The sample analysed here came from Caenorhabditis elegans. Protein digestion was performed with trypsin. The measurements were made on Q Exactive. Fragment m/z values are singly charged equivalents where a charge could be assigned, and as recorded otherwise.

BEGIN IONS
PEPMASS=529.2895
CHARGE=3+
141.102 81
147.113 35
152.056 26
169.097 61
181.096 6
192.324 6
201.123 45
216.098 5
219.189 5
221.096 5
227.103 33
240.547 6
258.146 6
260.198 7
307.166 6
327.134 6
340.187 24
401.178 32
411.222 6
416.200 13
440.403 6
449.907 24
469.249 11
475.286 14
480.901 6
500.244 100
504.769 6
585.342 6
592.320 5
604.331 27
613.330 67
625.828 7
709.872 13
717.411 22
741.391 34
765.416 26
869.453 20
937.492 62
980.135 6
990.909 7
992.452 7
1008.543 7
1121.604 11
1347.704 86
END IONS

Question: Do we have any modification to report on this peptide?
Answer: No.

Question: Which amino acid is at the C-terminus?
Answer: K = lysine.

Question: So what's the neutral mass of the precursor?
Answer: The expression (m/z − 1.00728) × 3 evaluates to 1584.847 Da.

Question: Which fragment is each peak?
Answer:
147.113,y1
260.198,y2
307.166,b5++
401.178,b3
475.286,y4
500.244,b4
604.331,y5
613.330,b5
717.411,y6
741.391,b6
869.453,b7

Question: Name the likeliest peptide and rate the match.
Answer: RDEVIQQLETNLK 0.99